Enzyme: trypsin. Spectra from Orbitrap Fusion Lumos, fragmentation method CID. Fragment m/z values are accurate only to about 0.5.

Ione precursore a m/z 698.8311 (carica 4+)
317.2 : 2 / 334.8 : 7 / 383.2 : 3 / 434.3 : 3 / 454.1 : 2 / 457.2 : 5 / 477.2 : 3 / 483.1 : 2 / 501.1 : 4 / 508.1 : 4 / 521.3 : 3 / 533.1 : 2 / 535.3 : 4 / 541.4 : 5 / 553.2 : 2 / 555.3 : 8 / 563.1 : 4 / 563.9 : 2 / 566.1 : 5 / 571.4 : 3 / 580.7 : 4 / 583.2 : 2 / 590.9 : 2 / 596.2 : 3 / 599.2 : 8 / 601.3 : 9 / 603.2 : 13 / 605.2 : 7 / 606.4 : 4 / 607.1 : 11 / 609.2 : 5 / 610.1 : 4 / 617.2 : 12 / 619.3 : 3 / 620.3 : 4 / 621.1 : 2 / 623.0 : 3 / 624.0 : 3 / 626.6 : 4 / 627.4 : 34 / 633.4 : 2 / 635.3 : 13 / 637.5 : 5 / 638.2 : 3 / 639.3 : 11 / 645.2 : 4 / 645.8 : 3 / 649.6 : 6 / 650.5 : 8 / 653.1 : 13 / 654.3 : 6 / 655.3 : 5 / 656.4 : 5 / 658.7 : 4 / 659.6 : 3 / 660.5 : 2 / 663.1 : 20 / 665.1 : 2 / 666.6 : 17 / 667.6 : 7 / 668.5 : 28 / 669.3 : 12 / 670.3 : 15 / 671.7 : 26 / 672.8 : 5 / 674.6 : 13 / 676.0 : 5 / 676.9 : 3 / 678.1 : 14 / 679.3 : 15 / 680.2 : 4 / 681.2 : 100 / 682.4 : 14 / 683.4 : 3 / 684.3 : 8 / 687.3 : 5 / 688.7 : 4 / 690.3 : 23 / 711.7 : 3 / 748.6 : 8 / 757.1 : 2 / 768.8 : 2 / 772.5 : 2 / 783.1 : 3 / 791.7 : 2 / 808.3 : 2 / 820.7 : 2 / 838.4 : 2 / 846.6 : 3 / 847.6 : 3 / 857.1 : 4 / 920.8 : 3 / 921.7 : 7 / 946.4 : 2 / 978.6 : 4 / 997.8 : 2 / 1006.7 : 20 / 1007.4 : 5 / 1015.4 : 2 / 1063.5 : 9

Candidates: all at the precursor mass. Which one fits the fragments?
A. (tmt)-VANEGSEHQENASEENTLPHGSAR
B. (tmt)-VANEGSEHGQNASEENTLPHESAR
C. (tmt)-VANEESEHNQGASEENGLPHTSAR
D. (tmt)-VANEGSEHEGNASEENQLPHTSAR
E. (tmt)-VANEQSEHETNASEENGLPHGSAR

C, that is, (tmt)-VANEESEHNQGASEENGLPHTSAR. Series b and y, matched ions: 15 for A, 9 for B, 20 for C, 13 for D and 8 for E.

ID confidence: 0.99
Labelled peaks:
668.5 → y6
1006.7 → b17++
674.6 → y19+++
669.3 → y6 isotope
684.3 → b10++
748.6 → b12++
571.4 → y5
434.3 → y4
772.5 → b5
838.4 → y8